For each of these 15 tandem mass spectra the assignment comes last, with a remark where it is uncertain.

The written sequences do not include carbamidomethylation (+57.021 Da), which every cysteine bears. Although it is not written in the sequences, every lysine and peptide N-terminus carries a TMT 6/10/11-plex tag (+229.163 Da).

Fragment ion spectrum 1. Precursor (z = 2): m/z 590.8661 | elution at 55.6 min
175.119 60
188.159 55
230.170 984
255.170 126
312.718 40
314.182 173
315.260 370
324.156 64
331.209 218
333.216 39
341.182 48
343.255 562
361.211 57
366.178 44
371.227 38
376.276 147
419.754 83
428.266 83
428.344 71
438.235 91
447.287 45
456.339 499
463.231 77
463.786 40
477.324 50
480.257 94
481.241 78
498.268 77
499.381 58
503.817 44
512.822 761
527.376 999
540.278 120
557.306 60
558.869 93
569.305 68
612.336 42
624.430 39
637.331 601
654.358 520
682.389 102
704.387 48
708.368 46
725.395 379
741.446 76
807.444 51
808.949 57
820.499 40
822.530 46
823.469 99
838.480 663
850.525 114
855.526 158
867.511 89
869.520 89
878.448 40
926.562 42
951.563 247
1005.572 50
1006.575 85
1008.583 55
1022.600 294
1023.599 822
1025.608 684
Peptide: TPLALSPPR - 65%; or something unlisted - 35%
Assigned peaks:
| m/z | ion |
|---|---|
| 175.119 | y1 |
| 230.170 | tag ion |
| 331.209 | b1 |
| 428.266 | b2 |
| 438.235 | y4-H2O |
| 850.525 | y8 |
| 1006.575 | b8 |

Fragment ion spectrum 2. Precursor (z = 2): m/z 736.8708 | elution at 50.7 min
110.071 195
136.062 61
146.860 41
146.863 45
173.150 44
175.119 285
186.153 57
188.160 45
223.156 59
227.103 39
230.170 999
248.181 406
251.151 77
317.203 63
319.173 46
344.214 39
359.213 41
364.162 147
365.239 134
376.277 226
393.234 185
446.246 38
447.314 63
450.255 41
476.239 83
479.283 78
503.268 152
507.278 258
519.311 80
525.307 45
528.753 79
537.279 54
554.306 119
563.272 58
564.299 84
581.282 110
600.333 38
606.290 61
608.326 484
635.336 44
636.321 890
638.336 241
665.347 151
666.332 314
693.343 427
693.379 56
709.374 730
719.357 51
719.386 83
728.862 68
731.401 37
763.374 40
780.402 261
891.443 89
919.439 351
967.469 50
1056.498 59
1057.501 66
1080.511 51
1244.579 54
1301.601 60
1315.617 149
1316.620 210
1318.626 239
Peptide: YNGEPEHIER - 99%
Protein match: Delta(14)-sterol reductase LBR (LBR, Q14739)
Protein positions: 132-141
Taxon: Homo sapiens
Order not shown by the fragments: P5-E6, I8-E9
Assigned peaks:
| m/z | ion |
|---|---|
| 110.071 | immonium H |
| 175.119 | y1 |
| 230.170 | tag ion |
| 364.162 | internal PEH |
| 365.239 | a1 |
| 393.234 | b1 |
| 479.283 | a2 |
| 507.278 | b2 |
| 528.753 | b7^2 |
| 537.279 | y4-NH3 |
| 554.306 | y4 |
| 564.299 | b3 |
| 606.290 | internal PEHIE |
| 665.347 | a4 |
| 693.343 | b4 |
| 763.374 | y6-NH3 |
| 780.402 | y6 |
| 891.443 | y7-H2O |
| 919.439 | b6 |
| 1056.498 | b7 |
| 1057.501 | b7+i |
| 1080.511 | y9 |

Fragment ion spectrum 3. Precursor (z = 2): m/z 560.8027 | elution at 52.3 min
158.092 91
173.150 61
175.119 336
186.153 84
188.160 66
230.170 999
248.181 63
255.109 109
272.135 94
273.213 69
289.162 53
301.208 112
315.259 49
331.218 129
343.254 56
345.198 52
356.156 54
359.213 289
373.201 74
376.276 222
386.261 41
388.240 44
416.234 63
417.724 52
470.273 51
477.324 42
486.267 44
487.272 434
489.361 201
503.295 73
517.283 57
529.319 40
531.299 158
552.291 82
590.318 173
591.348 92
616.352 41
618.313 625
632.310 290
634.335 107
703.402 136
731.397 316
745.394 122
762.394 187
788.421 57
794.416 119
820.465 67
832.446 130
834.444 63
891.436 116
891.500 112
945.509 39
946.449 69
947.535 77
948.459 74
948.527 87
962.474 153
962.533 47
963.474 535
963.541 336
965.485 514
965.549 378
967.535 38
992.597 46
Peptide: EQM[Oxidation]AGALR - 95%; or AMASINER - 5%
Order not shown by the fragments: M3-L7
Assigned peaks (first sequence):
| m/z | ion |
|---|---|
| 158.092 | y1-NH3 |
| 175.119 | y1 |
| 230.170 | tag ion |
| 331.218 | a1 |
| 359.213 | b1 |
| 470.273 | y5-NH3 |
| 487.272 | b2 |
| 552.291 | precursor-NH3^2 |
| 634.335 | y6 |

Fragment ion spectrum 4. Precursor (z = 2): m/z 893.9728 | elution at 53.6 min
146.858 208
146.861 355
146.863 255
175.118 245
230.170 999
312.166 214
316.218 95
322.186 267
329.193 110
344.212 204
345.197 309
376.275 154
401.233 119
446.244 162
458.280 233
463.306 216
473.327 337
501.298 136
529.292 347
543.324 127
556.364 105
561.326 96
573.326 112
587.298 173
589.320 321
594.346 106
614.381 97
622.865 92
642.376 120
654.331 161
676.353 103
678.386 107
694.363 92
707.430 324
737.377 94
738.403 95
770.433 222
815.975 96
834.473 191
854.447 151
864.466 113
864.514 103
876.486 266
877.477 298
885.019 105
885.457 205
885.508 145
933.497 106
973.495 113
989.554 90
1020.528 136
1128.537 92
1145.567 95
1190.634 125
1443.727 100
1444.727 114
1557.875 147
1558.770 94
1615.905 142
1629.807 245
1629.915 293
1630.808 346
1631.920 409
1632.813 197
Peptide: NGQIQYSIGGPNPGR - 99%
Order not shown by the fragments: G10-N12, P13-G14
Assigned peaks:
| m/z | ion |
|---|---|
| 175.118 | y1 |
| 230.170 | tag ion |
| 312.166 | y3-NH3 |
| 316.218 | a1 |
| 329.193 | y3 |
| 344.212 | b1 |
| 401.233 | b2 |
| 501.298 | a3 |
| 529.292 | b3 |
| 614.381 | a4 |
| 642.376 | b4 |
| 654.331 | y7 |
| 770.433 | b5 |
| 854.447 | y9 |
| 885.457 | precursor-NH3^2 |
| 933.497 | b6 |
| 1020.528 | b7 |
| 1128.537 | y11-NH3 |
| 1145.567 | y11 |
| 1190.634 | b9 |
| 1443.727 | y14 |
| 1444.727 | y14+i |

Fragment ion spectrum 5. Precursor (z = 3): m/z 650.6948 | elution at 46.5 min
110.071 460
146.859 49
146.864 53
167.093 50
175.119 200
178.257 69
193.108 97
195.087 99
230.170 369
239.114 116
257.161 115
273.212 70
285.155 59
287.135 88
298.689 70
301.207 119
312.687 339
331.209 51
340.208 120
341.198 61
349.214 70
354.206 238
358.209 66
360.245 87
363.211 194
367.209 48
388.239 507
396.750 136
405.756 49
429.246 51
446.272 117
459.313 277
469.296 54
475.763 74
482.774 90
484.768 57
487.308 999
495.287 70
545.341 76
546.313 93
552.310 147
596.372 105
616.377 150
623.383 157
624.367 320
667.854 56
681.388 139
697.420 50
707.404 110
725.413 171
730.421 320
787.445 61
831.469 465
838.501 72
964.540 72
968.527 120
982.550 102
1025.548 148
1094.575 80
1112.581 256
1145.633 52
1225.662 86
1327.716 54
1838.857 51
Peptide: ASVHTLSGHTNAVATVR - 99%
Order not shown by the fragments: A14-V16
Assigned peaks:
| m/z | ion |
|---|---|
| 110.071 | immonium H |
| 167.093 | internal GH-CO |
| 175.119 | y1 |
| 195.087 | internal GH |
| 230.170 | tag ion |
| 239.114 | internal HT |
| 257.161 | y2-NH3 |
| 273.212 | a1 |
| 285.155 | internal NAV |
| 287.135 | internal TNA |
| 301.207 | b1 |
| 312.687 | b4^2 |
| 354.206 | b5-H2O^2 |
| 358.209 | y3-NH3 |
| 360.245 | a2 |
| 363.211 | b5^2 |
| 388.239 | b2 |
| 429.246 | y4-NH3 |
| 446.272 | y4 |
| 459.313 | a3 |
| 469.296 | b3-H2O |
| 475.763 | y9-H2O^2 |
| 482.774 | b8-H2O^2 |
| 484.768 | y9^2 |
| 487.308 | b3 |
| 545.341 | y5 |
| 596.372 | a4 |
| 616.377 | y6 |
| 624.367 | b4 |
| 667.854 | b11^2 |
| 697.420 | a5 |
| 707.404 | b5-H2O |
| 725.413 | b5 |
| 730.421 | y7 |
| 831.469 | y8 |
| 838.501 | b6 |
| 964.540 | b8-H2O |
| 968.527 | y9 |
| 982.550 | b8 |
| 1025.548 | y10 |
| 1094.575 | y11-H2O |
| 1112.581 | y11 |
| 1225.662 | y12 |

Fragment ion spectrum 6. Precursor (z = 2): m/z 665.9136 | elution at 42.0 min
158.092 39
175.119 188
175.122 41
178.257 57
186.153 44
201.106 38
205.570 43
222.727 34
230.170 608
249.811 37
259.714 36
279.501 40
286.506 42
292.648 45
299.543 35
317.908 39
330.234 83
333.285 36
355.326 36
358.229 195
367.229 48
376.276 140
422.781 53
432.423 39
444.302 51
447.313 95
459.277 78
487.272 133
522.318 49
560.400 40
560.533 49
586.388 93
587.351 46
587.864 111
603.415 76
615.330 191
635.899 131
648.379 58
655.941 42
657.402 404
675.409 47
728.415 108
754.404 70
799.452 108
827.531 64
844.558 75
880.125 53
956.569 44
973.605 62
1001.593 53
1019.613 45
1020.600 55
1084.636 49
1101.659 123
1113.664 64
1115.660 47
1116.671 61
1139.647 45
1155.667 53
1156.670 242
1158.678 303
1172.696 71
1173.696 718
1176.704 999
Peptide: QEQIAKR - 99%
Order not shown by the fragments: none
Assigned peaks:
| m/z | ion |
|---|---|
| 158.092 | y1-NH3 |
| 175.119 | y1 |
| 230.170 | tag ion |
| 330.234 | a1 |
| 358.229 | b1 |
| 422.781 | y5^2 |
| 459.277 | a2 |
| 487.272 | b2 |
| 586.388 | y3-NH3 |
| 603.415 | y3 |
| 615.330 | b3 |
| 657.402 | precursor-NH3^2 |
| 728.415 | b4 |
| 799.452 | b5 |
| 827.531 | y5-NH3 |
| 844.558 | y5 |
| 956.569 | y6-NH3 |
| 973.605 | y6 |

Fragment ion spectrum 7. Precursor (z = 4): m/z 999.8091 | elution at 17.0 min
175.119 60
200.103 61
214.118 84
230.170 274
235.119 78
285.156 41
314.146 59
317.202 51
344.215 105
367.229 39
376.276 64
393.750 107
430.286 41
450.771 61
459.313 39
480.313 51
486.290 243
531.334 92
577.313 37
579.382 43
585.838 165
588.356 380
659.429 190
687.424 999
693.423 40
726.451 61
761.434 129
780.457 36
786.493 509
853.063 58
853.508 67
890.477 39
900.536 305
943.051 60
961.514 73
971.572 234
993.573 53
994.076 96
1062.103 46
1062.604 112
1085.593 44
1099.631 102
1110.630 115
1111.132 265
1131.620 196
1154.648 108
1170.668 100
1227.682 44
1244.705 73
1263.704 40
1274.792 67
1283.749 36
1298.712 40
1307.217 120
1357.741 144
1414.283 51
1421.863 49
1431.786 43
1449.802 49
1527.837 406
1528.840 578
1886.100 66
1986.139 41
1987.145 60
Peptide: SLTGVVNAQALTSAFSPHTKPWIGLAEALGTLMR - 99%
Protein match: D-3-phosphoglycerate dehydrogenase (PHGDH, O43175)
Protein positions: 311-344
Taxon: Homo sapiens
Order not shown by the fragments: T12-A14, F15-S16, P21-W22, G24-L25, A28-L29, G30-M33
Assigned peaks:
| m/z | ion |
|---|---|
| 175.119 | y1 |
| 200.103 | internal AQ |
| 214.118 | internal VN |
| 230.170 | tag ion |
| 235.119 | internal PH |
| 285.156 | internal VNA |
| 314.146 | internal NAQ |
| 317.202 | b1 |
| 430.286 | b2 |
| 459.313 | internal TK |
| 531.334 | b3 |
| 577.313 | y5 |
| 588.356 | b4 |
| 659.429 | a5 |
| 687.424 | b5 |
| 693.423 | internal PHTK |
| 761.434 | y7 |
| 786.493 | b6 |
| 890.477 | y8 |
| 900.536 | b7 |
| 943.051 | y15^2 |
| 961.514 | y9 |
| 971.572 | b8 |
| 993.573 | y16^2 |
| 994.076 | y16^2+i |
| 1062.103 | y17^2 |
| 1062.604 | y17^2+i |
| 1099.631 | b9 |
| 1110.630 | y18^2 |
| 1111.132 | y18^2+i |
| 1131.620 | y11 |
| 1170.668 | b10 |
| 1227.682 | y20^2 |
| 1244.705 | y12 |
| 1283.749 | b11 |
| 1527.837 | y14 |
| 1528.840 | y14+i |
| 1986.139 | y16 |
| 1987.145 | y16+i |

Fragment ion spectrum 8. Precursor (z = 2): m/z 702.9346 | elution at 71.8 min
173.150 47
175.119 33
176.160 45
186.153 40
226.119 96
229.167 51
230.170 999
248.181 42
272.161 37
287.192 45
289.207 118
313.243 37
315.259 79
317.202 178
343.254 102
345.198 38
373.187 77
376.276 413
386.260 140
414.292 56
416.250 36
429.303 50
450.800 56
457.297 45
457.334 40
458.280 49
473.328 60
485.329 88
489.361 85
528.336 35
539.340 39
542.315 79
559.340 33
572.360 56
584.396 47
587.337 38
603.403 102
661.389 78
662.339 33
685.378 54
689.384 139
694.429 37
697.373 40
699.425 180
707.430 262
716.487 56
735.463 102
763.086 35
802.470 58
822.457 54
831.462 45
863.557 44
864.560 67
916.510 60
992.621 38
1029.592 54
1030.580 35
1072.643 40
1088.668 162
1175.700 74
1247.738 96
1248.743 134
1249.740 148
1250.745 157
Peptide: SPQFINLK - 99%
Protein match: PHD finger protein 3 (PHF3, Q92576)
Protein positions: 1642-1649
Taxon: Homo sapiens
Order not shown by the fragments: P2-Q3
Assigned peaks:
| m/z | ion |
|---|---|
| 230.170 | tag ion |
| 289.207 | a1 |
| 317.202 | b1 |
| 373.187 | internal PQF |
| 376.276 | y1 |
| 386.260 | a2 |
| 489.361 | y2 |
| 542.315 | b3 |
| 603.403 | y3 |
| 661.389 | a4 |
| 689.384 | b4 |
| 694.429 | precursor-NH3^2 |
| 716.487 | y4 |
| 802.470 | b5 |
| 863.557 | y5 |
| 916.510 | b6 |
| 1029.592 | b7 |
| 1030.580 | b7+i |
| 1088.668 | y7 |

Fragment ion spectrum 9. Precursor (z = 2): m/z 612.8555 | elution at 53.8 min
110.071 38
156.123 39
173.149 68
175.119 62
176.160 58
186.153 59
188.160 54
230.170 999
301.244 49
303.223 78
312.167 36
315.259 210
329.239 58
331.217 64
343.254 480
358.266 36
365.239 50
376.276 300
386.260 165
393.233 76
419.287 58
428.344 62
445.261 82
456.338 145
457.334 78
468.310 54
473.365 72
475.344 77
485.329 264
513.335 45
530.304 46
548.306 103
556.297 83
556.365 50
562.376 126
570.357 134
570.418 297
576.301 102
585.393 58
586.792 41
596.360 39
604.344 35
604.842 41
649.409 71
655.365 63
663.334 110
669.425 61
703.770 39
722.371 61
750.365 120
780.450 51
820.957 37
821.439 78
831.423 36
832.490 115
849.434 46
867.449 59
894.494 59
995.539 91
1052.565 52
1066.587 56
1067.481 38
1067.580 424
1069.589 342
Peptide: TNMSSVK - 99%
Protein match: Mediator of DNA damage checkpoint protein 1 (MDC1, Q14676)
Taxon: Homo sapiens
Order not shown by the fragments: none
Assigned peaks:
| m/z | ion |
|---|---|
| 230.170 | tag ion |
| 303.223 | a1 |
| 331.217 | b1 |
| 358.266 | y1-H2O |
| 376.276 | y1 |
| 445.261 | b2 |
| 457.334 | y2-H2O |
| 475.344 | y2 |
| 548.306 | a3 |
| 562.376 | y3 |
| 576.301 | b3 |
| 604.344 | precursor-NH3^2 |
| 604.842 | precursor-NH3^2+i |
| 649.409 | y4 |
| 663.334 | b4 |
| 722.371 | a5 |
| 750.365 | b5 |
| 780.450 | y5 |
| 821.439 | a6 |
| 831.423 | b6-H2O |
| 849.434 | b6 |
| 894.494 | y6 |

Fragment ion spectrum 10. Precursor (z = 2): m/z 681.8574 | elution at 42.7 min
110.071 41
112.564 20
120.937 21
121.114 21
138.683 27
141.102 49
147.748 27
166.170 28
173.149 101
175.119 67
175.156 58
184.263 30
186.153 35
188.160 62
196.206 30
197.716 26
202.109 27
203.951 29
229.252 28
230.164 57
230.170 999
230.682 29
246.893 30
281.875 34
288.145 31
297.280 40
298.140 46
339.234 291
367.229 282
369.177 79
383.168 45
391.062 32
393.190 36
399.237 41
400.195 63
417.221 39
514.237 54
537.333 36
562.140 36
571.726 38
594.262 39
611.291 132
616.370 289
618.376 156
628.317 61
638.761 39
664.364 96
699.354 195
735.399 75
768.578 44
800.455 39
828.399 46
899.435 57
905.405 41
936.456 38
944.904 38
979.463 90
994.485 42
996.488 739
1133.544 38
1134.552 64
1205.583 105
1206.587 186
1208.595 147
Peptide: HPAEAPNNGAR - 99%
Protein match: Insulin receptor substrate 4 (IRS4, O14654)
Protein positions: 445-455
Taxon: Homo sapiens
Order not shown by the fragments: P6-N7, N8-A10
Assigned peaks:
| m/z | ion |
|---|---|
| 110.071 | immonium H |
| 175.119 | y1 |
| 230.170 | tag ion |
| 298.140 | internal PAE |
| 339.234 | a1 |
| 367.229 | b1 |
| 369.177 | internal PAEA |
| 383.168 | internal PNNG |
| 400.195 | y4-NH3 |
| 417.221 | y4 |
| 514.237 | y5-NH3 |
| 611.291 | y6-NH3 |
| 628.317 | y6 |
| 664.364 | b4 |
| 699.354 | y7 |
| 735.399 | b5 |
| 828.399 | y8 |
| 899.435 | y9 |
| 979.463 | y10-NH3 |
| 996.488 | y10 |

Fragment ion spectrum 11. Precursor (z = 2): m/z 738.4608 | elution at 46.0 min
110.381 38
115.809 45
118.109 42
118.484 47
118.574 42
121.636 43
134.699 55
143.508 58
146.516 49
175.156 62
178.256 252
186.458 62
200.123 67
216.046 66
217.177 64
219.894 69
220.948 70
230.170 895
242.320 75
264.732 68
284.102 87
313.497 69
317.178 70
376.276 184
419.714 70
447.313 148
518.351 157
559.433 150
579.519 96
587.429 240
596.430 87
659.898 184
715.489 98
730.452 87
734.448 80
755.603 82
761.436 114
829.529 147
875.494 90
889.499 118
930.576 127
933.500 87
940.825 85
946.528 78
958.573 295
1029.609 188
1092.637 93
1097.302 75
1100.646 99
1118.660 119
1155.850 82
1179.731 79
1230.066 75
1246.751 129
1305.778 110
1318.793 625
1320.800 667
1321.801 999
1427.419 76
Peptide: KQNEAAK - 99%
Protein match: Nucleolar and coiled-body phosphoprotein 1 (NOLC1, Q14978)
Protein positions: 587-593
Taxon: Homo sapiens
Order not shown by the fragments: none
Assigned peaks:
| m/z | ion |
|---|---|
| 230.170 | tag ion |
| 376.276 | y1 |
| 447.313 | y2 |
| 518.351 | y3 |
| 559.433 | a1 |
| 587.429 | b1 |
| 715.489 | b2 |
| 761.436 | y5 |
| 829.529 | b3 |
| 889.499 | y6 |
| 930.576 | a4 |
| 958.573 | b4 |
| 1029.609 | b5 |
| 1100.646 | b6 |

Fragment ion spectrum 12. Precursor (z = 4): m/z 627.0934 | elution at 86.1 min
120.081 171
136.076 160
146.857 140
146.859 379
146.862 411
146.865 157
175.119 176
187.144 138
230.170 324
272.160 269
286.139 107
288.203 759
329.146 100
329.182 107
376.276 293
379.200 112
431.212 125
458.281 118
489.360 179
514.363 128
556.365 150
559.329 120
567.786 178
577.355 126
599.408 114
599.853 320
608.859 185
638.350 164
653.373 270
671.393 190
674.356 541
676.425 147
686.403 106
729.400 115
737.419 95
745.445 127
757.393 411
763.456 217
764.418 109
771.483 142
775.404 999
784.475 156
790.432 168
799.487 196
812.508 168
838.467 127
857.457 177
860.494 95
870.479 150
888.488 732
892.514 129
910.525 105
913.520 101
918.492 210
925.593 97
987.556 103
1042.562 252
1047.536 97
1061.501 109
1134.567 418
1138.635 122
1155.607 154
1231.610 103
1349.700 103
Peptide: DITDTLVAVTISEGAHHLDLR - 99%
Protein match: Lysosomal Pro-X carboxypeptidase (PRCP, P42785)
Protein positions: 440-460
Taxon: Homo sapiens
Order not shown by the fragments: D1-I2, A8-I11, G14-A15, H17-D19
Assigned peaks:
| m/z | ion |
|---|---|
| 175.119 | y1 |
| 230.170 | tag ion |
| 272.160 | internal AVT |
| 288.203 | y2 |
| 431.212 | internal ITDT |
| 458.281 | b2 |
| 559.329 | b3 |
| 567.786 | y10^2 |
| 653.373 | y5 |
| 674.356 | b4 |
| 757.393 | b5-H2O |
| 775.404 | b5 |
| 790.432 | y6 |
| 860.494 | a6 |
| 870.479 | b6-H2O |
| 888.488 | b6 |
| 918.492 | y8 |
| 987.556 | b7 |
| 1047.536 | y9 |
| 1134.567 | y10 |

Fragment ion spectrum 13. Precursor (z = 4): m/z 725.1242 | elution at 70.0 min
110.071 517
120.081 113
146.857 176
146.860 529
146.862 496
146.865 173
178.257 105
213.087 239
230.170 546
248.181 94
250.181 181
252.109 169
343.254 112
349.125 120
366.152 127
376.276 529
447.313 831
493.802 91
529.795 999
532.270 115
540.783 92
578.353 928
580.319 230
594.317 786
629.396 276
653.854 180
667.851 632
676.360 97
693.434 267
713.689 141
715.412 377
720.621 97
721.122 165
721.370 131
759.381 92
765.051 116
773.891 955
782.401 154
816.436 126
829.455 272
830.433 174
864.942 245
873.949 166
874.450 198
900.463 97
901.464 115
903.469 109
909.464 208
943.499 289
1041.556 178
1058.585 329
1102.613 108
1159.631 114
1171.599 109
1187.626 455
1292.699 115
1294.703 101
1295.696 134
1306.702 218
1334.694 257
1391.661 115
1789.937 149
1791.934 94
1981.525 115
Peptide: LRFPAEDEFPDLSAHNNHMAK - 99%
Protein match: Creatine kinase B-type (CKB, P12277)
Protein positions: 12-32
Taxon: Homo sapiens
Order not shown by the fragments: F3-D7, P10-D11
Assigned peaks:
| m/z | ion |
|---|---|
| 110.071 | immonium H |
| 120.081 | immonium F |
| 213.087 | internal PD |
| 230.170 | tag ion |
| 250.181 | b2^2 |
| 252.109 | internal HN |
| 343.254 | b1 |
| 366.152 | internal HNN |
| 376.276 | y1 |
| 447.313 | y2 |
| 529.795 | b7^2 |
| 532.270 | y7-NH3^2 |
| 540.783 | y7^2 |
| 578.353 | y3 |
| 594.317 | b8^2 |
| 629.396 | b3-NH3 |
| 667.851 | b9^2 |
| 676.360 | y10^2 |
| 715.412 | y4 |
| 720.621 | precursor-H2O^4 |
| 773.891 | b11^2 |
| 782.401 | y12^2 |
| 829.455 | y5 |
| 830.433 | b12^2 |
| 864.942 | b13-H2O^2 |
| 873.949 | b13^2 |
| 874.450 | b13^2+i |
| 900.463 | b14-H2O^2 |
| 909.464 | b14^2 |
| 943.499 | y6 |
| 1041.556 | b7-NH3 |
| 1058.585 | b7 |
| 1159.631 | a8 |
| 1187.626 | b8 |
| 1306.702 | a9 |
| 1334.694 | b9 |

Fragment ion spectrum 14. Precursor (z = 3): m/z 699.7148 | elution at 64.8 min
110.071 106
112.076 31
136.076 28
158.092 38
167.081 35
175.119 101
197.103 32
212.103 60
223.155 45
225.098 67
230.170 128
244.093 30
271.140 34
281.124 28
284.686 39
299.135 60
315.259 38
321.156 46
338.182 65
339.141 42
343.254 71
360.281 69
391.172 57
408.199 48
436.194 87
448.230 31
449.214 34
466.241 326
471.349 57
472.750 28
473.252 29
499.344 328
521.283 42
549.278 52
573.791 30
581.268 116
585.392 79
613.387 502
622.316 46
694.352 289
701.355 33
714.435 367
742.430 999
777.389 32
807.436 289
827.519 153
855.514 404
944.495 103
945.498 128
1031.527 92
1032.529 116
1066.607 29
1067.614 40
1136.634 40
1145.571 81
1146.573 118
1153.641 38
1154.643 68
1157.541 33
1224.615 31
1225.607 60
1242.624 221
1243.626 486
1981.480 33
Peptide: LRNEIPNSHILDQYR - 99%
Protein match: Cystathionine beta-synthase (CBS, A0A3Q1LSY7)
Protein positions: 237-251
Taxon: Bos taurus
Order not shown by the fragments: R2-I5
Assigned peaks:
| m/z | ion |
|---|---|
| 110.071 | immonium H |
| 136.076 | immonium Y |
| 158.092 | y1-NH3 |
| 175.119 | y1 |
| 197.103 | internal SH-CO |
| 212.103 | internal PN |
| 225.098 | internal SH |
| 230.170 | tag ion |
| 244.093 | internal NE |
| 281.124 | internal PNS-H2O |
| 299.135 | internal PNS |
| 315.259 | a1 |
| 321.156 | y2-NH3 |
| 338.182 | y2 |
| 339.141 | internal NSH |
| 343.254 | b1 |
| 436.194 | internal PNSH |
| 448.230 | y3-H2O |
| 449.214 | y3-NH3 |
| 466.241 | y3 |
| 472.750 | y7^2 |
| 473.252 | y7^2+i |
| 549.278 | internal PNSHI |
| 581.268 | y4 |
| 694.352 | y5 |
| 807.436 | y6 |
| 944.495 | y7 |
| 1031.527 | y8 |
| 1032.529 | y8+i |
| 1136.634 | b8-NH3 |
| 1145.571 | y9 |
| 1224.615 | y10-H2O |
| 1242.624 | y10 |

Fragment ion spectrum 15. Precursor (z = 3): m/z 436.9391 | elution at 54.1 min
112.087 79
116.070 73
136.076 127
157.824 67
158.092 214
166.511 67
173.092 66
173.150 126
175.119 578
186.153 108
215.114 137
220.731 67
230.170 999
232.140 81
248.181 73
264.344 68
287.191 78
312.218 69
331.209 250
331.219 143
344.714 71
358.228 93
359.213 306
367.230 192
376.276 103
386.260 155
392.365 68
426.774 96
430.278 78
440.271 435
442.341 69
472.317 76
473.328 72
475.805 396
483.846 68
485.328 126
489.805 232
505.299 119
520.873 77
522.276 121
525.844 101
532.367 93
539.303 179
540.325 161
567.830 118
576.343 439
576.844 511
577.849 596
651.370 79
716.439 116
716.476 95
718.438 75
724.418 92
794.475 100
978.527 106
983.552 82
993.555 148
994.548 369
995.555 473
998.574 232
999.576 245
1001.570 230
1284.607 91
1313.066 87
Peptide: EYKVVGR - 99%
Order not shown by the fragments: none
Assigned peaks:
| m/z | ion |
|---|---|
| 112.087 | immonium R-NH3 |
| 136.076 | immonium Y |
| 158.092 | y1-NH3 |
| 175.119 | y1 |
| 215.114 | y2-NH3 |
| 230.170 | tag ion |
| 232.140 | y2 |
| 331.209 | y3 |
| 331.219 | a1 |
| 359.213 | b1 |
| 430.278 | y4 |
| 440.271 | b3^2 |
| 475.805 | y6^2 |
| 489.805 | b4^2 |
| 522.276 | b2 |

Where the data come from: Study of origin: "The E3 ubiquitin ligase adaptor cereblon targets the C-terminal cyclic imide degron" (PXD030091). The study's record names Homo sapiens and Bos taurus. Sample conditions: strain: HEK293T; material: cells. The protease used was trypsin. Instrument: Orbitrap Fusion Lumos, HCD.